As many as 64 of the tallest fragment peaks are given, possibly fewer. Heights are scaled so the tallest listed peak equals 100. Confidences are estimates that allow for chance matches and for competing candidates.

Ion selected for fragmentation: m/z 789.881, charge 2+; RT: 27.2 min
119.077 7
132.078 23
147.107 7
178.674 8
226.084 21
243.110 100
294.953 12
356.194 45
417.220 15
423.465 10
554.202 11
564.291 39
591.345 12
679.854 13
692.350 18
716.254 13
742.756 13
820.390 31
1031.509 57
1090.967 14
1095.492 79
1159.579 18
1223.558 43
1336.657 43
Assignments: y3 +NQR at 417.220, y4 +F at 564.291, y5 +Q at 692.350, y9 at 1095.492, y10 +Q at 1223.558, y11 +L at 1336.657, b2 +NQ at 243.110, b3 +L at 356.194, y9-CH4SO at 1031.509, b2-NH3 at 226.084
Call: NQLQGAM(+15.99)QQFNQR
Conf.: 99%
Modifications: oxidation on M7
Bonds covered: 6 of 12
Protein match: NEDD4-like E3 ubiquitin-protein ligase WWP1 (WWP1, Q9H0M0)
Residues: 428-440
Species: Homo sapiens
Stretches of unproven order: N1-Q2, G5-Q8, N11-R13

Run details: Sample organism: Homo sapiens. The protein sample was treated with trypsin for digestion. For these spectra the fragmentation method was HCD.